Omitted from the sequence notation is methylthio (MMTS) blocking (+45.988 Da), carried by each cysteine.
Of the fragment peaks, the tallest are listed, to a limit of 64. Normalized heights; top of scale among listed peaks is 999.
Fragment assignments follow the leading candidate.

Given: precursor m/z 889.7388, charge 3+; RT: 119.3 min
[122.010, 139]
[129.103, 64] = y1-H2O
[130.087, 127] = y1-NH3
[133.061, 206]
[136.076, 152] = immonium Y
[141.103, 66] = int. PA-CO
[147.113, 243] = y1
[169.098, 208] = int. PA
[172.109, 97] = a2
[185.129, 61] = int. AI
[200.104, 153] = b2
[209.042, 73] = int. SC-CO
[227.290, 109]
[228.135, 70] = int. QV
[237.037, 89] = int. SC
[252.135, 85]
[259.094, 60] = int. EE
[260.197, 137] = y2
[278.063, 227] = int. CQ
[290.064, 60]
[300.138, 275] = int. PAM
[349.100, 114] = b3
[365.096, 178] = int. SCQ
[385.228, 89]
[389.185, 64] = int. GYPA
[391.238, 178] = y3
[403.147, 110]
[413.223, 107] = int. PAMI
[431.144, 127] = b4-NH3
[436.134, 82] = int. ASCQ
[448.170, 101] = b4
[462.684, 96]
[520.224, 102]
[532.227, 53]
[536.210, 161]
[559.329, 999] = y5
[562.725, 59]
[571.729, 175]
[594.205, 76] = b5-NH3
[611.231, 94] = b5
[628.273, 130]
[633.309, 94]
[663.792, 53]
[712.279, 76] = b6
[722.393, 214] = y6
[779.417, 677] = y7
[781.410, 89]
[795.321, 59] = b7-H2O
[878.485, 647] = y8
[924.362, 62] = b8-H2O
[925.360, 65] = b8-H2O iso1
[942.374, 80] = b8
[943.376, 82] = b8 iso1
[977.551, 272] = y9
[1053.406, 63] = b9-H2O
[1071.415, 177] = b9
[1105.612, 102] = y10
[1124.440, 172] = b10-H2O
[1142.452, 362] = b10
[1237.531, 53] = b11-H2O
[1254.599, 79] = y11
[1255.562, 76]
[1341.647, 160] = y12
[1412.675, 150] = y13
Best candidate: QACVYTTEEAIASCQVVGYPAMIK 0.99
PTMs: only the fixed ones
Chemical formula: C114H183N27O36S5
Calculated monoisotopic mass: 2666.1923 Da
Mass error: +0.9 ppm
Bond coverage: 20 of 23

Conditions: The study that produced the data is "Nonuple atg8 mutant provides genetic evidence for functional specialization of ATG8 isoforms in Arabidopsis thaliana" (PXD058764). Species of origin: Arabidopsis thaliana. Experimental condition: strain: Col-0; material: seedlings, 7-day-old; extract: streptavidin pull-down of biotinylated proteins, on-bead trypsin digest. Digestion protease: trypsin. The instrument was Orbitrap Exploris 480, and the fragmentation method was HCD.